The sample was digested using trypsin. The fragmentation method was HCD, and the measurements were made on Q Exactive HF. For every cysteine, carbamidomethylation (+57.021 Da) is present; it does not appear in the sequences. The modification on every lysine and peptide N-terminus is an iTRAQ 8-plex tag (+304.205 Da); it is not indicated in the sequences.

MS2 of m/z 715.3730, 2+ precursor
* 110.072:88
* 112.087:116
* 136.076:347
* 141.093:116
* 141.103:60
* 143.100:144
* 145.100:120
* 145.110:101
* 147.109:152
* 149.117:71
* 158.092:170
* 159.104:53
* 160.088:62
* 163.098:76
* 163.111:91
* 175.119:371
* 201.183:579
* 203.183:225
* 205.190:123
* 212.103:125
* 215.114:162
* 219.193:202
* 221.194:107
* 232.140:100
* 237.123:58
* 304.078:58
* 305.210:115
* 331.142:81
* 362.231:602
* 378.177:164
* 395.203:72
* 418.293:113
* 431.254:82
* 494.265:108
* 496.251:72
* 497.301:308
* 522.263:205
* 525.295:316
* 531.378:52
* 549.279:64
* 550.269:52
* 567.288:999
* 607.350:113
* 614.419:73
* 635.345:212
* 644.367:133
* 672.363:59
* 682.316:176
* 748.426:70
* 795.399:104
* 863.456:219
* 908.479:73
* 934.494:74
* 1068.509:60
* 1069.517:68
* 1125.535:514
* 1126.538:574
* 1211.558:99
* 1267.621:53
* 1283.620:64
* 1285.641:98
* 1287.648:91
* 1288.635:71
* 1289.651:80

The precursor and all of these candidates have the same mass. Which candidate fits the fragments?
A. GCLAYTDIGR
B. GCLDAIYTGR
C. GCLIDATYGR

The answer is C. Ion matches (b and y): 8 for A, 10 for B and 15 for C.

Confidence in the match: 99%
Peak labels:
R-NH3 immonium 112.09
Y immonium 136.08
y(1)-NH3 158.09
y(1) 175.12
y(2)-NH3 215.11
y(2) 232.14
intact tag 305.21
b(1) 362.23
y(3)-NH3 378.18
y(3) 395.20
a(2) 494.27
y(4) 496.25
b(2) 522.26
y(5)-H2O 549.28
y(5)-NH3 550.27
y(5) 567.29
a(3) 607.35
b(3) 635.35
y(6) 682.32
b(4) 748.43
y(7) 795.40
b(5) 863.46
y(8) 908.48
b(6) 934.49
y(9) 1068.51
y(9) iso1 1069.52